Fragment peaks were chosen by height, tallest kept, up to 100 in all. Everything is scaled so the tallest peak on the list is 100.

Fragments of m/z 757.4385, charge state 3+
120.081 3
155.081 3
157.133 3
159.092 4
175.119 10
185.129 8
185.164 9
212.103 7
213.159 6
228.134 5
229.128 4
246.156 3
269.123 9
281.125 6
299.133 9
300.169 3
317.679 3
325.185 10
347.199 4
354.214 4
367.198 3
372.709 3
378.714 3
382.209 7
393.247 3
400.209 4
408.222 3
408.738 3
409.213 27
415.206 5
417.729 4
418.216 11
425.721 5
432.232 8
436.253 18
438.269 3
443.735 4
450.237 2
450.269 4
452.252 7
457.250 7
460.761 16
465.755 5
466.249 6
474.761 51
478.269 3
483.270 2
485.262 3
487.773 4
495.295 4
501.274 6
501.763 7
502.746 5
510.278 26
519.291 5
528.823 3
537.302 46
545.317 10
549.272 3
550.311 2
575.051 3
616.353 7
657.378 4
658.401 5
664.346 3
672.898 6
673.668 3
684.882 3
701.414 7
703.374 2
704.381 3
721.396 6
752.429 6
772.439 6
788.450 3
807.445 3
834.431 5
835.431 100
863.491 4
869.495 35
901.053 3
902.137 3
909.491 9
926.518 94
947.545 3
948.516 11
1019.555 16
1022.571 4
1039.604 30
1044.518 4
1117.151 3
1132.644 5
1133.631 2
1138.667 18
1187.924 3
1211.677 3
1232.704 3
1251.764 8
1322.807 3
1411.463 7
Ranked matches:
#1 (+304.21)-MTPSNIAIVLGPNLLWAR - 99%
Monoisotopic mass: 2269.2941 Da | Explained intensity: 62% | Bond coverage: 16 of 17 | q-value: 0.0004 | Protein: Rho GTPase-activating protein 17 (ARHGAP17, Q68EM7) | Protein positions: 394-411 | Protein's organism: Homo sapiens | Observed mass: 2269.294 Da
Assignments:
175.12,y1
246.16,y2
432.23,y3
545.32,y4
658.40,y5
772.44,y6
869.50,y7
926.52,y8
1039.60,y9
1138.67,y10
1251.76,y11
1322.81,y12
436.25,b1
537.30,b2
721.40,b4
835.43,b5
948.52,b6
1019.56,b7
1132.64,b8
229.13,y2-NH3
415.21,y3-NH3
909.49,y8-NH3
1022.57,y9-NH3
519.29,b2-H2O
616.35,b3-H2O
703.37,b4-H2O
155.08,internal GP
157.13,internal IA-CO
185.13,internal IA
185.16,internal IV-CO
212.10,internal PN
213.16,internal IV
228.13,internal NI
269.12,internal GPN
281.13,internal PSN-H2O
299.13,internal PSN
300.17,internal LW
325.19,internal PNL
382.21,internal LGPN
438.27,internal PNLL
159.09,Imm-W

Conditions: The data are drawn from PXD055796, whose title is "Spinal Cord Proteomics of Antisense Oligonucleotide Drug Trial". Sampled organism(s): Homo sapiens. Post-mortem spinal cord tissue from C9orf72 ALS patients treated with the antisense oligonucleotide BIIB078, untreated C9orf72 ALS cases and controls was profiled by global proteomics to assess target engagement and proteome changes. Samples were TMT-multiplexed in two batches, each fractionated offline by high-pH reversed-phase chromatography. Experimental condition: run type: fraction series; material: spinal cord tissue; extract: high-pH reversed-phase peptide fraction; fraction: 54. Digestion enzyme: trypsin. Instrument = Orbitrap Astral; fragmentation = HCD.